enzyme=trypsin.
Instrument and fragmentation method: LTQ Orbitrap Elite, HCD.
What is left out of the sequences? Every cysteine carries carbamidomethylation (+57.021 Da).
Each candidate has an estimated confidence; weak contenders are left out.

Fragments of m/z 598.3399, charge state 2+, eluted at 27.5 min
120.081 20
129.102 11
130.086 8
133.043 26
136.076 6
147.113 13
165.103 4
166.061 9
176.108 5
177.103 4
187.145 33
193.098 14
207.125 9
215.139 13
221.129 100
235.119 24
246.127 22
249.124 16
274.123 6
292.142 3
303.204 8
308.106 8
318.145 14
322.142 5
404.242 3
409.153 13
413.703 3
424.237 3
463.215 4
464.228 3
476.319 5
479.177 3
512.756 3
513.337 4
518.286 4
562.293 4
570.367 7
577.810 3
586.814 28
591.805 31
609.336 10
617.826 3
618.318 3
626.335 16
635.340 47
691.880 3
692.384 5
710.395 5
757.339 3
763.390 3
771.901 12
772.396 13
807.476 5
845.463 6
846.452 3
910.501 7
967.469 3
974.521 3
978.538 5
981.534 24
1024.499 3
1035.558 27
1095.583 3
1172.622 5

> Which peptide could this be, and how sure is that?
TIASLTPHLDK
Confidence in the match: secure

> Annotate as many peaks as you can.
187.145 (a2), 981.534 (y9), 147.113 (y1), 215.139 (b2), 129.102 (y1-18), 609.336 (y5), 130.086 (y1-17), 910.501 (y8)

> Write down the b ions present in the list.
b2.

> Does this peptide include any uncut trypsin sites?
No.

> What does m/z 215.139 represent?
The peak at m/z 215.139 belongs to b2, i.e. the first 2 residues (TI), charge 1+.